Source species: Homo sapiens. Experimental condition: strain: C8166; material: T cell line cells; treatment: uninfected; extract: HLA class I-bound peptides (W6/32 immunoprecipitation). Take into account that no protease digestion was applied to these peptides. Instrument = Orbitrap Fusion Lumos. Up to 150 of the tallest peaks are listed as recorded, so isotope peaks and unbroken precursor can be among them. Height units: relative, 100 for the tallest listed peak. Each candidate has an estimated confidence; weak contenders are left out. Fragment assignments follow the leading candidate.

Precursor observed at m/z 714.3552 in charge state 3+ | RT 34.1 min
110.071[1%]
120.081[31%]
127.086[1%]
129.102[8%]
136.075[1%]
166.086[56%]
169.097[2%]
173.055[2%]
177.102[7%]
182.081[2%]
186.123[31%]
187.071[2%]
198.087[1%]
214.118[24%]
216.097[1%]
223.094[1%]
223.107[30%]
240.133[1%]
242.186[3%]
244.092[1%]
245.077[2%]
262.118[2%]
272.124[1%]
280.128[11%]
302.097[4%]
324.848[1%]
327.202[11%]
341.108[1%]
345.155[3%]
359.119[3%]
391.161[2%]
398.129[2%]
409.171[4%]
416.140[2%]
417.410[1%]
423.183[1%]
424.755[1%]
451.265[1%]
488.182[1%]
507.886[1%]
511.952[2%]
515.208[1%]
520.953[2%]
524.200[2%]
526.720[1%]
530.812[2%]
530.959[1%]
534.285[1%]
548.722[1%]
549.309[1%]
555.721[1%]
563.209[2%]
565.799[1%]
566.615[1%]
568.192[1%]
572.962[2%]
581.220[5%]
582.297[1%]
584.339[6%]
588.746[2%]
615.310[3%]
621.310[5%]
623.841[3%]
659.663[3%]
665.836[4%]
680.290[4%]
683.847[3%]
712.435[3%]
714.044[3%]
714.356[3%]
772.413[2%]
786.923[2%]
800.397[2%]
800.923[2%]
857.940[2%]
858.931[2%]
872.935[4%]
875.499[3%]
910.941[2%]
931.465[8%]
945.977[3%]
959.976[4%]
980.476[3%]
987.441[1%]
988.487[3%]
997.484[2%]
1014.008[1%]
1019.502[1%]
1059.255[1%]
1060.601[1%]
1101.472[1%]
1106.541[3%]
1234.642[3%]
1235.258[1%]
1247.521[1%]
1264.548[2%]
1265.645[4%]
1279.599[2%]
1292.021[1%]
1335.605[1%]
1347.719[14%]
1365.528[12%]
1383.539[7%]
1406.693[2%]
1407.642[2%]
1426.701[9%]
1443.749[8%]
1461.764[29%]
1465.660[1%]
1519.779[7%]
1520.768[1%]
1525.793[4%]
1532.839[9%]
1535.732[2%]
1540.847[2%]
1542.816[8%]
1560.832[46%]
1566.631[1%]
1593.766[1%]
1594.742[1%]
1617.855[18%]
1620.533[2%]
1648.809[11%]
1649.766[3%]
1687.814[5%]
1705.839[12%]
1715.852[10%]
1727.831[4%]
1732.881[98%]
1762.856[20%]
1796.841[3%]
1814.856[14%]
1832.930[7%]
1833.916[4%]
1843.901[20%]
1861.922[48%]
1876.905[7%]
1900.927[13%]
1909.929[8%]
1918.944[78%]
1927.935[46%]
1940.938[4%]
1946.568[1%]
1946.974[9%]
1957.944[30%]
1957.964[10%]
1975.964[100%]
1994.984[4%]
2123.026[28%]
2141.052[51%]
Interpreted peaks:
b19	1975.96
b16	1732.88
b18	1918.94
y1	166.09
parent	2141.05
b17	1861.92
y18	1927.94
b14	1560.83
a2	186.12
imm(F)	120.08
y2	223.11
b13	1461.76
b2	214.12
b17-H2O	1843.90
b15	1617.86
y17	1814.86
b12	1347.72
b18-H2O	1900.93
y3	280.13
b3	327.20
b16-NH3	1715.85
b19-H2O	1957.96
a14	1532.84
b17(2+)	931.47
b14-H2O	1542.82
b13-H2O	1443.75
y18-H2O	1909.93
b5	584.34
y6	581.22
int. GDE	302.10
y7	680.29
b18(2+)	959.98
y4	409.17
y17-H2O	1796.84
b11(2+)	623.84
b6	712.44
b7	875.50
int. IK	242.19
int. GDEG	359.12
parent(3+)	714.36
b19(2+)	988.49
int. DA	187.07
b15-NH3(2+)	800.92
int. DE	245.08
b14-NH3(2+)	772.41
b16-H2O(2+)	857.94
y6-H2O	563.21
b9(2+)	530.81
y4-H2O	391.16
int. GD	173.06
y5	524.20
y3-H2O	262.12
int. EGG	244.09
int. TN-H2O	198.09
y19(2+)	1014.01
int. TN	216.10
int. VGD	272.12
imm(Y)	136.08
Peptide: NVIKEKYGKDATNVGDEGGF
Reliability: 99%
Theoretical neutral mass: 2140.0437 Da; Mass error: +0.1 ppm; Bonds covered: 16 of 19; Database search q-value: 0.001; Protein match: Alpha-enolase (ENO1, P06733); Residues: 194-213; Protein's organism: Homo sapiens